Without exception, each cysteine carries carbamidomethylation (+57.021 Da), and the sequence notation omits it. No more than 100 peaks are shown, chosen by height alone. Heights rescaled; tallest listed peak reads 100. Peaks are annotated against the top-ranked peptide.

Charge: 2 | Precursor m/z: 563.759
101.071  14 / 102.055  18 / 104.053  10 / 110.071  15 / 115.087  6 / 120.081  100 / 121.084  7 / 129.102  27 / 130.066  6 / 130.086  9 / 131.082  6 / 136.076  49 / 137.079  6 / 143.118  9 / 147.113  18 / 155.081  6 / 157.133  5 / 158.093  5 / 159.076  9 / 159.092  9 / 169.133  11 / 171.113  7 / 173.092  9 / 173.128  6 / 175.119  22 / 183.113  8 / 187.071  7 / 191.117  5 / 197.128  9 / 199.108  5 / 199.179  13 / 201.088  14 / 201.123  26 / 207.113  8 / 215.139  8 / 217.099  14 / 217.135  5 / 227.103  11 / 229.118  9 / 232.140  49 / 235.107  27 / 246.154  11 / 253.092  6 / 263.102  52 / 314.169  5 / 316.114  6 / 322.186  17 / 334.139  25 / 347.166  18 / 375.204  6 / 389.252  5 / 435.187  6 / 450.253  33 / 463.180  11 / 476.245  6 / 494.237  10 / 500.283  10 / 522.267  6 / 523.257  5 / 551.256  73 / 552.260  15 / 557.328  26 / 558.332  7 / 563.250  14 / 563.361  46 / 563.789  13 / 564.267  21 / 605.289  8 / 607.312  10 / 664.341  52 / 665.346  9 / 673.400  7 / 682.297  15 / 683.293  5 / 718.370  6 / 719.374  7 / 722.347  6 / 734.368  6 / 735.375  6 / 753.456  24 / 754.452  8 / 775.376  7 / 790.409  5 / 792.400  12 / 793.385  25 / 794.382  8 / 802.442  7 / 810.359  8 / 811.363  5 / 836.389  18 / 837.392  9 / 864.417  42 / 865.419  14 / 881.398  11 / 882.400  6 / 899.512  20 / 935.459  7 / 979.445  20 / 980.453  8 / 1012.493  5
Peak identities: imm. E (102.06) | imm. F (120.08) | imm. F M+1 (121.08) | internal LG-CO (143.12) | y1-NH3 (158.09) | internal DA-CO (159.08) | internal LG (171.11) | internal AE-CO (173.09) | y1 (175.12) | internal DA (187.07) | internal AE (201.09) | y2 (232.14) | a2 (235.11) | b2 (263.10) | internal AEL (314.17) | internal DAE (316.11) | b3 (334.14) | y3 (347.17) | a4 (435.19) | b4 (463.18) | y4 (494.24) | y5 (551.26) | y5 M+1 (552.26) | y6 (664.34) | y6 M+1 (665.35) | y7-H2O (775.38) | y7 (793.39) | y7 M+1 (794.38) | y8 (864.42) | y8 M+1 (865.42) | y9 (979.45) | y9 M+1 (980.45)
Potential peptides:
#1 FDAELGFN[+0.9840]GR: high, 99%
Modified residues: deamidation on N8
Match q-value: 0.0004
Residues the ladder does not order: none

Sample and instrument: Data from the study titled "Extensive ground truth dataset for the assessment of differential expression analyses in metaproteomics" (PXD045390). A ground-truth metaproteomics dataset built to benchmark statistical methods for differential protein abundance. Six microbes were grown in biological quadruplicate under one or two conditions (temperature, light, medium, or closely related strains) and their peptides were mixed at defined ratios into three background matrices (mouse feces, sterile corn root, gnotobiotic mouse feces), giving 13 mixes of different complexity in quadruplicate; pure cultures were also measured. Peptides were produced with trypsin as the protease. Acquired on Orbitrap Exploris 480 with HCD.